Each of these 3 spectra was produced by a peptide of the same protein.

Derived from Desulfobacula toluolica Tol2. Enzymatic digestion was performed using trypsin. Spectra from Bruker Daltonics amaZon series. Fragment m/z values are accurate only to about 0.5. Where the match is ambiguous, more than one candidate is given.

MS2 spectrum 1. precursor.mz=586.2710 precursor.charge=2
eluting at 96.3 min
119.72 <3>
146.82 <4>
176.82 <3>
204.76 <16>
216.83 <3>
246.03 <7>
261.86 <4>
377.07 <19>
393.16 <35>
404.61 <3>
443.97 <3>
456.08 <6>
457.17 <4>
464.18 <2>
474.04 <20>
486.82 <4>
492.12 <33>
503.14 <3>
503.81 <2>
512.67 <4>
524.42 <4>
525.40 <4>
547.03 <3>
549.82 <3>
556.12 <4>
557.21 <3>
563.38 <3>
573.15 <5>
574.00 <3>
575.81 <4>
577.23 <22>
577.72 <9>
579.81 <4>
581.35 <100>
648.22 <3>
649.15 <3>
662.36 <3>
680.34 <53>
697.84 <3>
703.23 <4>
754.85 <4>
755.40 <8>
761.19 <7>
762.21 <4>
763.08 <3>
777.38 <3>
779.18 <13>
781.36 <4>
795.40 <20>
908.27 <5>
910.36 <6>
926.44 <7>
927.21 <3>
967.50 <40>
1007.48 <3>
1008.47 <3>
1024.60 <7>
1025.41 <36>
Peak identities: [(246.03, "y2 +VK"), (393.16, "y3 +F"), (524.42, "y4 +M"), (581.35, "y5 +G"), (680.34, "y6 +V"), (795.40, "y7 +D"), (910.36, "y8 +D"), (967.50, "y9 +G"), (204.76, "b2 +FG"), (377.07, "b4 +GD"), (492.12, "b5 +D"), (648.22, "b7 +VG"), (779.18, "b8 +M"), (926.44, "b9 +F"), (1025.41, "b10 +V"), (662.36, "y6-H2O"), (777.38, "y7-H2O"), (474.04, "b5-H2O"), (573.15, "b6-H2O"), (761.19, "b8-H2O"), (908.27, "b9-H2O"), (577.23, "parent-H2O^2"), (762.21, "b8-H2O M+1")]
Top candidate: FGGDDVGMFVK (secure, 99%)

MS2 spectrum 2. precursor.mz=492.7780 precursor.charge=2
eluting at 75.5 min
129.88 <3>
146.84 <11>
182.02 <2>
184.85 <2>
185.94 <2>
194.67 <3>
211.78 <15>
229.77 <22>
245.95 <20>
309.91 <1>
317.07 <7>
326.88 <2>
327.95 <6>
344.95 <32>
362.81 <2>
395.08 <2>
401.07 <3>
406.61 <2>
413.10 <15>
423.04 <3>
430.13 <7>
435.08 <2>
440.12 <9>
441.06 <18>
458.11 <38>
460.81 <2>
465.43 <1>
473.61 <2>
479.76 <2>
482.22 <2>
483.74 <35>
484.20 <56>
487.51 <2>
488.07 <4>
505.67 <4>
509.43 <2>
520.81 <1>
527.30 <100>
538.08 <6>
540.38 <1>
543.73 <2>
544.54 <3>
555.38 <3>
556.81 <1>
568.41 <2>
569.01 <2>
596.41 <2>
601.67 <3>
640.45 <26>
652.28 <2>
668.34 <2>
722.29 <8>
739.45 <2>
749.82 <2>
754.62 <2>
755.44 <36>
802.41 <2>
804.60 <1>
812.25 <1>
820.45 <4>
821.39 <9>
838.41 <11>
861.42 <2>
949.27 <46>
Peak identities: [(146.84, "y1 +K"), (245.95, "y2 +V"), (527.30, "y5 +PLA"), (640.45, "y6 +L"), (755.44, "y7 +D"), (229.77, "b2 +DN"), (344.95, "b3 +D"), (458.11, "b4 +L"), (739.45, "b7 +PLA"), (838.41, "b8 +V"), (129.88, "y1-NH3"), (413.10, "y4-NH3"), (211.78, "b2-H2O"), (327.95, "b3-NH3"), (440.12, "b4-H2O"), (441.06, "b4-NH3"), (538.08, "b5-NH3"), (722.29, "b7-NH3"), (820.45, "b8-H2O"), (821.39, "b8-NH3"), (483.74, "parent-H2O^2")]
Top candidate: DNDLPLAVK (secure, 99%)

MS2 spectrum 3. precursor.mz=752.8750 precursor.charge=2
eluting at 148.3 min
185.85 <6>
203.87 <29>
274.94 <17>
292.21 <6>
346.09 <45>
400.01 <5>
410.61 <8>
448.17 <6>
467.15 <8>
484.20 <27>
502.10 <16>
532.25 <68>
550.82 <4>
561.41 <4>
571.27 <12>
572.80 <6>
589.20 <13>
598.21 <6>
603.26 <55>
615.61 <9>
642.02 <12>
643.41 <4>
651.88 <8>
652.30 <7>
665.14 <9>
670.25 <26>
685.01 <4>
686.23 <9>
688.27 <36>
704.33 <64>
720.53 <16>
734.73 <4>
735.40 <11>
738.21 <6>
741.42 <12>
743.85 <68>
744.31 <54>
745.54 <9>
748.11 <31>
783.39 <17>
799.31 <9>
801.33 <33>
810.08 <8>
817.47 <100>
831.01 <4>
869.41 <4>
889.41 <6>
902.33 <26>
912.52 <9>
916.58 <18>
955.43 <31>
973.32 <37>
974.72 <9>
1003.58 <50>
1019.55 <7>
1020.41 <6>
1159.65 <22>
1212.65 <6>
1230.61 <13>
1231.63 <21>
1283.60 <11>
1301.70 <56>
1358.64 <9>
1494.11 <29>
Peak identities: [(203.87, "y2 +GK"), (274.94, "y3 +A"), (346.09, "y4 +A"), (532.25, "y5 +W"), (603.26, "y6 +A"), (704.33, "y7 +T"), (817.47, "y8 +L"), (916.58, "y9 +V"), (1003.58, "y10 +S"), (651.88, "y13^2 +EGL"), (502.10, "b5"), (589.20, "b6 +S"), (688.27, "b7 +V"), (801.33, "b8 +L"), (902.33, "b9 +T"), (973.32, "b10 +A"), (1159.65, "b11 +W"), (1230.61, "b12 +A"), (1301.70, "b13 +A"), (1358.64, "b14 +G"), (799.31, "y8-H2O"), (484.20, "b5-H2O"), (571.27, "b6-H2O"), (670.25, "b7-H2O"), (783.39, "b8-H2O"), (955.43, "b10-H2O"), (1212.65, "b12-H2O"), (1283.60, "b13-H2O"), (686.23, "y7-H2O or y14-H2O^2"), (743.85, "parent-H2O^2")]
Top candidate: DSEGLSVLTAWAAGK (secure, 99%)

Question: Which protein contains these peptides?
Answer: CdhE: CO dehydrogenase/acetyl-CoA synthase complex, gamma subunit (cdhE, K0NHK3).

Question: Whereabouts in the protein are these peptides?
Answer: DNDLPLAVK (199-207), DSEGLSVLTAWAAGK (369-383), FGGDDVGMFVK (384-394).

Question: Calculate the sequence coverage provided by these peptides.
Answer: Of 446 residues, they cover 35 (8%).